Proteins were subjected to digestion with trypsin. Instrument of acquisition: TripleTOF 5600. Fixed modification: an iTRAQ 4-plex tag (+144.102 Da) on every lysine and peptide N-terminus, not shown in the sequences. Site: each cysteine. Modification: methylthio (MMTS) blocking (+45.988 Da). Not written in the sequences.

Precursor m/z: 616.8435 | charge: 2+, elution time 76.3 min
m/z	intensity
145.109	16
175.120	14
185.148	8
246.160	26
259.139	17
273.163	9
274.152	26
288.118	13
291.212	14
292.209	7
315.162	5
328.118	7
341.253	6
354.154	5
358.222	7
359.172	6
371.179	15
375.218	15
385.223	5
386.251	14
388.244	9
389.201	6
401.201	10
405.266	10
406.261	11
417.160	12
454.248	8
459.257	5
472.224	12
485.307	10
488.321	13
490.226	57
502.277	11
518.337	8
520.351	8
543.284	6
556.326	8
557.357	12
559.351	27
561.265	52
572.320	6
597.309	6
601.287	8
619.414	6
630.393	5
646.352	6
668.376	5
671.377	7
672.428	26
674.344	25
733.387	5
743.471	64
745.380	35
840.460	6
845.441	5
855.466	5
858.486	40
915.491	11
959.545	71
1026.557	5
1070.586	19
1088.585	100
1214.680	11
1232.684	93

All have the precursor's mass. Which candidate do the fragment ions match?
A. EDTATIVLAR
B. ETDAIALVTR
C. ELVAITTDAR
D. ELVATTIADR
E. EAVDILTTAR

B fits best.

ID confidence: firm, 99%
Labelled peaks:
| m/z | ion |
|---|---|
| 145.109 | whole tag |
| 175.120 | y1 |
| 246.160 | a1 |
| 259.139 | y2-NH3 |
| 274.152 | b1 |
| 288.118 | int. TDA |
| 401.201 | int. TDAI |
| 472.224 | b3-H2O |
| 488.321 | y4 |
| 490.226 | b3 |
| 559.351 | y5 |
| 561.265 | b4 |
| 646.352 | a5 |
| 672.428 | y6 |
| 674.344 | b5 |
| 743.471 | y7 |
| 745.380 | b6 |
| 840.460 | b7-H2O |
| 858.486 | b7 |
| 959.545 | y9 |